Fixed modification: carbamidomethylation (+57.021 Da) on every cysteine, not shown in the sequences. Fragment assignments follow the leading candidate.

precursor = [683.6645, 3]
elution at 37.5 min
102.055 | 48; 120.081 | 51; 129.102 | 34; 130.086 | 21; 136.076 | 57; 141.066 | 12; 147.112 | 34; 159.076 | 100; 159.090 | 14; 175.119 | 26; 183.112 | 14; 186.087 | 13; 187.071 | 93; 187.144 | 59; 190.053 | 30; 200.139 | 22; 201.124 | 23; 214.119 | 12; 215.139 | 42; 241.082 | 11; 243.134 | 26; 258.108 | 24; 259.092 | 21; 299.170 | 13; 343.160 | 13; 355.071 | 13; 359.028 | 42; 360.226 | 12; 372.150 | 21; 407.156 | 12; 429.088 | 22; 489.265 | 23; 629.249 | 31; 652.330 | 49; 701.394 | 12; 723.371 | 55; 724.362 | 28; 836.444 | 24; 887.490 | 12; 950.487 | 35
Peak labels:
147.112  y1 +K
360.226  y3 +NV
489.265  y4 +E
652.330  y5 +Y
723.371  y6 +A
836.444  y7 +L
950.487  y8 +N
187.071  b2 +DA
258.108  b3 +A
629.249  b7
129.102  y1-H2O
130.086  y1-NH3
159.076  a2
186.087  int(AN)
214.119  int(VN)
215.139  int(IE-CO)
241.082  int(EE-H2O)
243.134  int(IE)
259.092  int(EE)
299.170  int(NAI)
343.160  int(EVN)
372.150  int(ADAN)
407.156  int(YEN)
102.055  Imm-E
136.076  Imm-Y
Leading candidate: DAADANAIEEVNLAYENVK
Confidence in the match: 0.99
Lower-ranked matches: n/a
Modifications: none; Elemental formula: C87H137N23O34; Calculated mass: 2047.9698 Da; Error: +0.9 ppm; Intensity explained: 68%; Bonds covered: 10 of 18; Protein's organism: Homo sapiens

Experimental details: The sample analysed here came from Homo sapiens. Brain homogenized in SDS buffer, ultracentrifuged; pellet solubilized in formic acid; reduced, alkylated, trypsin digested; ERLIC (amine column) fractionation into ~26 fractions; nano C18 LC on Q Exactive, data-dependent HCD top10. Tandem mass spectra were obtained by HCD.